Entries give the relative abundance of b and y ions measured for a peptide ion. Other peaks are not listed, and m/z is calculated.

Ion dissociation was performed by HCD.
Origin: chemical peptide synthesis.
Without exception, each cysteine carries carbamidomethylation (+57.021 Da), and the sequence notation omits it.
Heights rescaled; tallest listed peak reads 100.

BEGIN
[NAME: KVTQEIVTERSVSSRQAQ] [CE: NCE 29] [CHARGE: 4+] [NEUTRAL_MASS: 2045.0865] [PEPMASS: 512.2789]
m/z, intensità, assegnazione
147.076, 19, y1
228.171, 1, b2
293.663, 2, b5^2
329.218, 2, b3
457.277, 5, b4
509.773, 3, y9^2
573.299, 2, y15^3
574.294, 7, y10^2
586.320, 35, b5
589.305, 2, y5
624.818, 76, y11^2
634.013, 4, b17^3
674.352, 100, y12^2
676.337, 5, y6
699.404, 14, b6
730.894, 11, y13^2
END

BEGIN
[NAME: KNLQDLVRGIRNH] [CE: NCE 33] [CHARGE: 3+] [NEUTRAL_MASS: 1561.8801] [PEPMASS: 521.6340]
m/z, intensità, assegnazione
156.077, 58, y1
270.120, 3, y2
300.161, 1, b5^2
356.229, 2, b3
376.717, 2, y6^2
406.237, 1, b7^2
426.252, 2, y7^2
482.794, 33, y8^2
484.288, 1, b4
539.305, 1, y4
540.307, 13, y9^2
569.341, 2, b10^2
596.326, 11, y5
604.336, 26, y10^2
660.878, 50, y11^2
717.900, 100, y12^2
END

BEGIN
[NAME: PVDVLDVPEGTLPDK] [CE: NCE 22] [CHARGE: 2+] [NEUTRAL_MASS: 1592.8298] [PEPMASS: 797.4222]
m/z, intensità, assegnazione
147.113, 16, y1
197.128, 27, b2
312.155, 39, b3
359.193, 37, y3
411.224, 50, b4
472.277, 8, y4
524.308, 40, b5
639.335, 42, b6
738.403, 46, b7
856.441, 100, y8
955.509, 34, y9
1070.536, 48, y10
1183.620, 45, y11
1282.689, 12, y12
1397.716, 30, y13
END

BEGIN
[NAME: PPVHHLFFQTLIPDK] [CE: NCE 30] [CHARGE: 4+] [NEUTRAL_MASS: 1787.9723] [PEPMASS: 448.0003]
m/z, intensità, assegnazione
147.113, 20, y1
180.100, 7, y3^2
236.642, 1, y4^2
262.140, 24, y2
284.653, 7, b5^2
294.181, 1, b3
341.195, 16, b6^2
359.193, 100, y3
414.729, 33, b7^2
431.240, 7, b4
472.277, 33, y4
488.264, 19, b8^2
552.293, 25, b9^2
568.299, 10, b5
602.817, 10, b10^2
681.383, 10, b6
686.408, 3, y6
828.452, 14, b7
975.520, 10, b8
1103.578, 1, b9
END